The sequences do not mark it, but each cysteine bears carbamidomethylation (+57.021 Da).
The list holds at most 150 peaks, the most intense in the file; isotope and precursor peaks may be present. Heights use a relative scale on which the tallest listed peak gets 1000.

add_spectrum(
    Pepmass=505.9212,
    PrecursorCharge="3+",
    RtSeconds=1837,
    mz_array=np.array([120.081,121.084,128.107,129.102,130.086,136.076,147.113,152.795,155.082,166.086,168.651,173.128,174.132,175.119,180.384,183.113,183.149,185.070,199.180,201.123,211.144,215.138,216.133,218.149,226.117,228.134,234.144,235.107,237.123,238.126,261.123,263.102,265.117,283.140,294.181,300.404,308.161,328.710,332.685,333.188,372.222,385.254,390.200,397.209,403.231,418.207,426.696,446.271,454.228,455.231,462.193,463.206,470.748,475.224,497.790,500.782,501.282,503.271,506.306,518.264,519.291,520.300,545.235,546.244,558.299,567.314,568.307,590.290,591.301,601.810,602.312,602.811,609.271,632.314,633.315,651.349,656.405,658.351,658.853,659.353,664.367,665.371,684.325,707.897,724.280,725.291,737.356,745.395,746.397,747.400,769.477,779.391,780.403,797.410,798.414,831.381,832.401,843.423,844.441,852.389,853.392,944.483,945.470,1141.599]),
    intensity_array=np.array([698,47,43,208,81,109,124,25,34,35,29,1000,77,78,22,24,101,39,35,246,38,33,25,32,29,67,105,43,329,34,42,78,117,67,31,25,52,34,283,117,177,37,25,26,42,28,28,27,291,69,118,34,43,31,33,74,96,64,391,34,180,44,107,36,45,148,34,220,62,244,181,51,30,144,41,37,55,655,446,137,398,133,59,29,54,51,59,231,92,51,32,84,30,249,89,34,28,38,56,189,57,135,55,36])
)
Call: KYP(+15.99)GGAFDPLGYSK
Chance of being right: 0.45
Precursor neutral mass: 1514.742 Da
Matched peaks:
ion	m/z
F immonium	120.081
y6	664.367
y4	454.228
y6++	332.685
b6	590.290
y1-H2O	129.102
b8	852.389
y5	567.314
y6 13C	665.371
y1	147.113
y6++ 13C	333.188
Y immonium	136.076
y2	234.144
y7	779.391
y1-NH3	130.086
y4 13C	455.231
b7	737.356
b8 13C	853.392
F immonium 13C	121.084
internal-PLGYS	518.264
b9++	475.224
b8++	426.696
y3	397.209
y2-H2O	216.133
y7++	390.200

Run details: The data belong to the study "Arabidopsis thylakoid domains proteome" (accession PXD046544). Organism(s): Arabidopsis thaliana. Sample details: strain: Col-0; genotype: wild type; material: thylakoid grana fraction. The proteins were cleaved with trypsin. Recorded with HCD fragmentation (instrument: Q Exactive).